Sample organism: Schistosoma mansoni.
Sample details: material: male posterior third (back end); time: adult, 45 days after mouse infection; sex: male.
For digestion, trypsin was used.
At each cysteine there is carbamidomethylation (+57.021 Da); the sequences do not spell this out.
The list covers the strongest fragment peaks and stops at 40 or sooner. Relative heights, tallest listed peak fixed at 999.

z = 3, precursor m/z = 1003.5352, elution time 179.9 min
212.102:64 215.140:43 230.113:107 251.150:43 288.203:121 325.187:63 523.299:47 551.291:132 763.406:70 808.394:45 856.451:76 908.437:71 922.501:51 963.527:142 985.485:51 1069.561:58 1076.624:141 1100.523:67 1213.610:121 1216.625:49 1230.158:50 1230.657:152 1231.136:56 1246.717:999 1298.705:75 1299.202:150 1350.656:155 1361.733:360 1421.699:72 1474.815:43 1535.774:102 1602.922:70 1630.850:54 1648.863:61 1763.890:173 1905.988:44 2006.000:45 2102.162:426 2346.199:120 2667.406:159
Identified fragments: 212.102 is b3-H2O, 215.140 is internal-TL, 230.113 is b3, 251.150 is internal-HL, 288.203 is y2, 325.187 is b4-H2O, 523.299 is a6, 551.291 is b6, 763.406 is y6, 908.437 is b9, 963.527 is y8, 1076.624 is y9, 1246.717 is y11, 1535.774 is b14, 1630.850 is b15-H2O, 1648.863 is b15
Top candidate: AGTLAHLEDLRDDKLNGIISLFQAEIR
Confidence: 90%
Theoretical neutral mass: 3007.6091 Da | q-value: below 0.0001